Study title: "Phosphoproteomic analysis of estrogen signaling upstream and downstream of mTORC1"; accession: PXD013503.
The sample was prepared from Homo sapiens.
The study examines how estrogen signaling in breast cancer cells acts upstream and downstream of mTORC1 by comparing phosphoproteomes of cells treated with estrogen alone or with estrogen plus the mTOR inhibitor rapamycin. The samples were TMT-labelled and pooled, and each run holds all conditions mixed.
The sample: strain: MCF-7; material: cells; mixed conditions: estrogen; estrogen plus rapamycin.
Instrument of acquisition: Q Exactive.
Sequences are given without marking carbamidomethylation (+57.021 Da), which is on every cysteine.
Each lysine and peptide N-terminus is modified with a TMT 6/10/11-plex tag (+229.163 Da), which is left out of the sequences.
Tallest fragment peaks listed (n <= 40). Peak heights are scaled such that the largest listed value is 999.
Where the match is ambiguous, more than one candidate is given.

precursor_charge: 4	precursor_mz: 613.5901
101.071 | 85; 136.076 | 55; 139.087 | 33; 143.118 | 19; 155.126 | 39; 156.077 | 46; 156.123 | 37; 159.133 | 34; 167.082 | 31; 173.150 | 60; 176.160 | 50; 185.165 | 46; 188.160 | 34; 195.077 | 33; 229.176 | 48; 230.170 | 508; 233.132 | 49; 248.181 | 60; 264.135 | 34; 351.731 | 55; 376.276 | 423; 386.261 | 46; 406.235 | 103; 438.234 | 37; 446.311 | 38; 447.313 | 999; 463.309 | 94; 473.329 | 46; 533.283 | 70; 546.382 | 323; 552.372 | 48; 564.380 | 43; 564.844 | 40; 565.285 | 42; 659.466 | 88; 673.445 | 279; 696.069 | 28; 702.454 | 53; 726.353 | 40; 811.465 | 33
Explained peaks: none
Sequence: no peptide assigned
Observed mass: 2450.331 Da